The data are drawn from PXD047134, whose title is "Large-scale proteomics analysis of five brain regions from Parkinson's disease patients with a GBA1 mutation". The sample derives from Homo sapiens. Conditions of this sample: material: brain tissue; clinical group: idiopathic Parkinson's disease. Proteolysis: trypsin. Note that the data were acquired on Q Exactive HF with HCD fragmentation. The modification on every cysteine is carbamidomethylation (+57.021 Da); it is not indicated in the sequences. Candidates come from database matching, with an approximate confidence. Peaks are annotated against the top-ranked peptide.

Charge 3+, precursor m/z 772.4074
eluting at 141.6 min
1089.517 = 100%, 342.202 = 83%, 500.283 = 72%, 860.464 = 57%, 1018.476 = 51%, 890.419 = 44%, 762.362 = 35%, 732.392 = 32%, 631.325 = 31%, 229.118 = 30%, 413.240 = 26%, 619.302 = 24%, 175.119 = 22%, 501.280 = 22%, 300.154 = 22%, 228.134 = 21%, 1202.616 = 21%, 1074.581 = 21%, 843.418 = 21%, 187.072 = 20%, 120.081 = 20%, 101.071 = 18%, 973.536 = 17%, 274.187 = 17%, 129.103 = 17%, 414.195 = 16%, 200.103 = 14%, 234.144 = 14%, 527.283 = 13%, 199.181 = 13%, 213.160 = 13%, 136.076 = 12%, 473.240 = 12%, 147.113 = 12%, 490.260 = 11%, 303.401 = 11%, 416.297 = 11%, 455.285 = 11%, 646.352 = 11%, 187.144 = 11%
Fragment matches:
- imm. F, 120.081
- y1-H2O, 129.103
- y1, 147.113
- b2, 213.160
- y3, 416.297
- y9-NH3++, 500.283
- y5, 646.352
Suggested sequence: VLIMHGGLFSEDGVTLDDIRK
How sure: 0.60
Neutral mass: 2314.200 Da
Probably mixed in: LDLIAQQMMPEVR (2+, m/z 772.40): y1 175.119, b2 229.118, y2 274.187, b3 342.202, b4 455.285, y5 631.325, y6 762.362, y7 890.419, y8 1018.476, y9 1089.517